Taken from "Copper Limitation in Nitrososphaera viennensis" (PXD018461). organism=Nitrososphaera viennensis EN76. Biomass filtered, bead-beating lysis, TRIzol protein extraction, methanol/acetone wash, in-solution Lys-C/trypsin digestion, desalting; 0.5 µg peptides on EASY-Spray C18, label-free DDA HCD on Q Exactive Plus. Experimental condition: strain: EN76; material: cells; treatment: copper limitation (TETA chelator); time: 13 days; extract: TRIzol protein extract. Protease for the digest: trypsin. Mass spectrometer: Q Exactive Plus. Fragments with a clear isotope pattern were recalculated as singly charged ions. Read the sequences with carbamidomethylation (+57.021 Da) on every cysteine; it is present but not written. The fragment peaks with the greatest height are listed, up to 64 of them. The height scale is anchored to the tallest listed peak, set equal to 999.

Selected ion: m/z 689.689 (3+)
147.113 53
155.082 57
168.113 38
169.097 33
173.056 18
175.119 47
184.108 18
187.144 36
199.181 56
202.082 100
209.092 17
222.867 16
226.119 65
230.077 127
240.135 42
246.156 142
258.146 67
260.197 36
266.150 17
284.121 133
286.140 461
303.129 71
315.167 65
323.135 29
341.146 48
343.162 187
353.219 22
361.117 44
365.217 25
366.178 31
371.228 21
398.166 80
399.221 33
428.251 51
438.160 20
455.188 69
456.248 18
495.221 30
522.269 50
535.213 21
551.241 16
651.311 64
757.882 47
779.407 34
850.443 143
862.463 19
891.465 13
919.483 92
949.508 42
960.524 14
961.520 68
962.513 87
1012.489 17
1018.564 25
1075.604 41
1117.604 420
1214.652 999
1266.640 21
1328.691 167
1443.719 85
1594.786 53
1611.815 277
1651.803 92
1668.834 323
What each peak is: y1 = 175.119 | y2 = 246.156 | y4 = 522.269 | y5 = 651.311 | y6 = 779.407 | y7 = 850.443 | y8 = 949.508 | y10 = 1117.604 | y11 = 1214.652 | y12 = 1328.691 | y13 = 1443.719 | y14++ = 757.882 | y15 = 1611.815 | y16 = 1668.834 | y17++ = 891.465 | b2 = 173.056 | b3 = 286.140 | b4 = 399.221 | b5 = 456.248 | y15-NH3 = 1594.786 | y16-NH3 = 1651.803 | a3 = 258.146 | a4 = 371.228 | a5 = 428.251 | internal GP = 155.082 | internal PA = 169.097 | internal DN-CO = 202.082 | internal GPA = 226.119 | internal DN = 230.077 | internal PPA = 266.150 | internal GPAD = 341.146 | internal PPAV = 365.217 | internal PADN = 398.166 | internal PADNP = 495.221
Best match: GDIIGPADNPPAVAKEFEAR - confident, 99%
Modified residues: none; Calculated mass: 2066.0433 Da; Bonds covered: 16 of 19; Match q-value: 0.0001; Protein: Elongation factor 1-alpha (ef1a, A0A060HQ54); Observed mass: 2066.045 Da